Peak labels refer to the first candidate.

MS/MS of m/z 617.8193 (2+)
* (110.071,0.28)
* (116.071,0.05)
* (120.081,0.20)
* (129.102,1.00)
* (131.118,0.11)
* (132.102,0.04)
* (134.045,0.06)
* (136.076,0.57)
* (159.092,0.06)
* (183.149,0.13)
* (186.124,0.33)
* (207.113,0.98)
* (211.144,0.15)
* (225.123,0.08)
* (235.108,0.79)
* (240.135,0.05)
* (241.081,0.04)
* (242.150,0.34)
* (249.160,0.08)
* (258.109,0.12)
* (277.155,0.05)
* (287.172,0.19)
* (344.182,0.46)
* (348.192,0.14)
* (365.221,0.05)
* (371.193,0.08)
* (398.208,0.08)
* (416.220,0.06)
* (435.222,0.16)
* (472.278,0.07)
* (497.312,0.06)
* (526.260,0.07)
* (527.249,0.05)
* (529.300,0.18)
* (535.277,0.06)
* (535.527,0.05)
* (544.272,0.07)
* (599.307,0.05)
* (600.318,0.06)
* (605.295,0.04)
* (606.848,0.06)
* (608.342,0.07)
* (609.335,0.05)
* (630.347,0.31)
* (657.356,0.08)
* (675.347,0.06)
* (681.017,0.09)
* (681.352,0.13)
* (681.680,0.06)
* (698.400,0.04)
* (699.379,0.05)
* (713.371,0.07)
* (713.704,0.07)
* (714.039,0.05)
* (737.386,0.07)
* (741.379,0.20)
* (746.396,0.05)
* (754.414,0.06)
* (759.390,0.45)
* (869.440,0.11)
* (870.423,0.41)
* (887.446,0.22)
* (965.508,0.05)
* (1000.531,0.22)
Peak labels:
- y1, 134.045
- imm. Y, 136.076
- internal PL-CO, 183.149
- internal GK, 186.124
- a2, 207.113
- internal PL, 211.144
- b2, 235.108
- internal LQ, 242.150
- internal YL-CO, 249.160
- internal QE, 258.109
- internal YL, 277.155
- internal TGK, 287.172
- y3, 344.182
- b3, 348.192
- y7-H2O^2, 371.193
- y8-H2O^2, 435.222
- y4, 472.278
- y5, 529.300
- b5, 605.295
- y6, 630.347
- y7-H2O, 741.379
- y7, 759.390
- y8-H2O, 869.440
- y8-NH3, 870.423
- y8, 887.446
- y9, 1000.531
Interpretation: AYLQETGKPLD
ID confidence: very strong
Other candidates: none close
PTMs: none
Elemental formula: C55H87N13O19
Calculated mass: 1233.6241 Da
Share of listed intensity explained: 65%
Bonds covered: 8 of 10
From protein: Annexin A1 (ANXA1, P04083)
Position in protein: 83-93
Taxon: Homo sapiens
Stretches of unproven order: A1-Y2, P9-L10

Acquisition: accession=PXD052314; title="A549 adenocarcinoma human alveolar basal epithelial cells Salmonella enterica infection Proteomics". The study's record names Escherichia coli and Homo sapiens. The experiment did not involve protease digestion of the sample. The peptide ions were fragmented by HCD; the mass spectrometer was Orbitrap Exploris 480.